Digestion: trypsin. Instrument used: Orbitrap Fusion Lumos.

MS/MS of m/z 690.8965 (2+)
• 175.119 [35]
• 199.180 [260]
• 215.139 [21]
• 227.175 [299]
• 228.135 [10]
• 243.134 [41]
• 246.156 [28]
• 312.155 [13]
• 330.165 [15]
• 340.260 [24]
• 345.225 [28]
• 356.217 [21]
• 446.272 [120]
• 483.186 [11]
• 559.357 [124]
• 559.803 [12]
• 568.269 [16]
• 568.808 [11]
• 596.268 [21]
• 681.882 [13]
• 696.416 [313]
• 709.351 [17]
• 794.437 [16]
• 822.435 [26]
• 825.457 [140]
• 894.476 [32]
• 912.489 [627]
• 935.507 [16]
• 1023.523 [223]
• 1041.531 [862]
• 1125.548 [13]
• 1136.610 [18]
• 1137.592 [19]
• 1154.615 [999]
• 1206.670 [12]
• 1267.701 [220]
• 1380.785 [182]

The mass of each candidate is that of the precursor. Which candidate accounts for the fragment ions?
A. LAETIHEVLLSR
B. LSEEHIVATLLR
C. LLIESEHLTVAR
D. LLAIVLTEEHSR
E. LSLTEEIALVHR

Answer: C (LLIESEHLTVAR). Matches (b and y ions) = 3 for A, 6 for B, 15 for C, 5 for D and 3 for E.

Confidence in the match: 99%
Fragment annotation: 175.119 y1, 199.180 a2, 215.139 internal-LT, 227.175 b2, 243.134 internal-IE, 246.156 y2, 312.155 internal-IES-H2O, 330.165 internal-IES, 340.260 b3, 345.225 y3, 356.217 internal-LIE, 446.272 y4, 483.186 internal-ESEH, 559.357 y5, 568.808 y10-H2O^2+, 696.416 y6, 794.437 a7, 822.435 b7, 825.457 y7, 894.476 y8-H2O, 912.489 y8, 1023.523 y9-H2O, 1041.531 y9, 1136.610 y10-H2O, 1137.592 y10-NH3, 1154.615 y10, 1206.670 b11, 1267.701 y11, 1380.785 prec